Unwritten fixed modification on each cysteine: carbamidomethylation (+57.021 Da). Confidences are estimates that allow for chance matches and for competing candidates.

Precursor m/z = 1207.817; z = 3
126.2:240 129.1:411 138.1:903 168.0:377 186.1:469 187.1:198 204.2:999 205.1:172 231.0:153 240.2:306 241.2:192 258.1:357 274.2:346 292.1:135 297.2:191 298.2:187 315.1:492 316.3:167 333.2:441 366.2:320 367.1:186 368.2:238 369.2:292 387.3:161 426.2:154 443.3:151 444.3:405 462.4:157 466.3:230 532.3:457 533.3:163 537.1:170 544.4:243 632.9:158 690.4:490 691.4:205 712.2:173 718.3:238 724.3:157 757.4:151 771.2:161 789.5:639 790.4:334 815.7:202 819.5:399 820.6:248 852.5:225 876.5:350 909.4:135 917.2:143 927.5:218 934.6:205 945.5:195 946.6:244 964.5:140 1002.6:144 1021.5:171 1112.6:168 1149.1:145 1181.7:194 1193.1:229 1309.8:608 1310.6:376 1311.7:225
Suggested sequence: KEGGGDSSASS(ph)PTEEEQEQGEIGACSDEGTAQEGK - 0.75 / KEGGGDSSASSPT(ph)EEEQEQGEIGACSDEGTAQEGK - 0.10 / KEGGGDSSAS(ph)SPTEEEQEQGEIGACSDEGTAQEGK - 0.10
Fragment matches (best match):
y2 204.2
y3 333.2
y5 532.3
y7 690.4
y8 819.5
y10 1021.5
y11 1181.7
y13 1309.8
y14^2 712.2
b2 258.1
b3 315.1
b6 544.4
b8 718.3
b9 789.5
b10 876.5
y1-18 129.1
y2-18 186.1
y4-18 443.3
b2-18 240.2
b3-18 297.2
b11-98 945.5
y9 or b18-18^2 934.6
y5 13C 533.3
y7 13C 691.4
b9 13C 790.4
y8 13C 820.6
y13 13C 1310.6

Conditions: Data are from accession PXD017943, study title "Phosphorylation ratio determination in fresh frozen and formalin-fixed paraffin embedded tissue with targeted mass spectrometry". Biological source: Homo sapiens. The sample: material: fresh frozen brain tissue; clinical group: normal brain. These spectra were measured on Orbitrap Fusion Lumos. Fragment m/z values are accurate only to about 0.5.